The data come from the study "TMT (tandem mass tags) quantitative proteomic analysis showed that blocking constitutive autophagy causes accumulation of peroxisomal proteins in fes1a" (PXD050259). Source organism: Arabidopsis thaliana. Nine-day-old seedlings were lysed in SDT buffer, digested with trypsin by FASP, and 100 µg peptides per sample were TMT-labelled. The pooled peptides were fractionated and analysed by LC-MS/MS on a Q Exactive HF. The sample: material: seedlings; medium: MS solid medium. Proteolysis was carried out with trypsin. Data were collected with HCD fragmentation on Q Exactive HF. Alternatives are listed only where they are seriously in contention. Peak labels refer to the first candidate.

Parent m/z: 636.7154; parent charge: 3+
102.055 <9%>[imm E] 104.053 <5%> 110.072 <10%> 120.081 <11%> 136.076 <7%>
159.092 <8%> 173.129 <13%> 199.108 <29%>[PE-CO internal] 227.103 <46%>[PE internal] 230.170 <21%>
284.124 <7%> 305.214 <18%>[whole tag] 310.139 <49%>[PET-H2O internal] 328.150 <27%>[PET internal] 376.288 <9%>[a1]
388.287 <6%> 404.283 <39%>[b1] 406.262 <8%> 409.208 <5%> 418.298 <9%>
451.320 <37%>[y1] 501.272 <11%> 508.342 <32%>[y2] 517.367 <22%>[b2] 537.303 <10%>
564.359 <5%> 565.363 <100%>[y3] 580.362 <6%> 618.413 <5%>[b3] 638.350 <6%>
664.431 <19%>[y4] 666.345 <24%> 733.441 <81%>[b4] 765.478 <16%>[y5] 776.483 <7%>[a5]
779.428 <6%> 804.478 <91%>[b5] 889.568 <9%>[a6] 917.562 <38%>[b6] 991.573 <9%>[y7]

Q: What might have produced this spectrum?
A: [TMTpro]-VITDAIPETVGGK[TMTpro]
Est. probability: 99%